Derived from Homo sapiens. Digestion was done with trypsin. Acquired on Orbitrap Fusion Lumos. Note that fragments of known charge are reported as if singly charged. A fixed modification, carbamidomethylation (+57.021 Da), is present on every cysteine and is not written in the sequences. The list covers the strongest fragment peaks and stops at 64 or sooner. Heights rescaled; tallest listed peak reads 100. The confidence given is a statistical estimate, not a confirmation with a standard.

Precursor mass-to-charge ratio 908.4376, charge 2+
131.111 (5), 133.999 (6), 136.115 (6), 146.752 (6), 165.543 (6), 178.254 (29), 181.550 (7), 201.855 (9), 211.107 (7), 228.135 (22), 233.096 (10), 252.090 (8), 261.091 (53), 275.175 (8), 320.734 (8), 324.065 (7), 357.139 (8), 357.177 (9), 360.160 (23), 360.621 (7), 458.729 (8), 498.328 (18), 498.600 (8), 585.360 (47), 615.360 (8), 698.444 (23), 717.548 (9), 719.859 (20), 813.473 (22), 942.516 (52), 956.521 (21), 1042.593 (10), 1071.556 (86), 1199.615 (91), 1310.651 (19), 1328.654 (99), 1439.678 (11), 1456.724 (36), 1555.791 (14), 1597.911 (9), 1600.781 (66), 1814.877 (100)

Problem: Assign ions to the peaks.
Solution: y11 (1328.654) | y10 (1199.615) | y9 (1071.556) | b2 (261.091) | y8 (942.516) | y5 (585.360) | y12 (1456.724) | y6 (698.444) | b3 (360.160) | int. VQ (228.135) | y7 (813.473) | y12-H2O++ (719.859) | y11-H2O (1310.651) | y4 (498.328) | y13 (1555.791) | a2 (233.096) | int. EVQ (357.177)

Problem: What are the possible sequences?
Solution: MEVQEQEEDISSLIR[+10.0083]
Est. probability: 0.99

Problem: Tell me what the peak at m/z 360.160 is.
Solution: Peak at m/z 360.160, assigned b3: the first 3 residues (MEV), charge 1+.

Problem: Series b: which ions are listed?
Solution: b2 and b3.

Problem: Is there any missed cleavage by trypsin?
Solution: None were missed.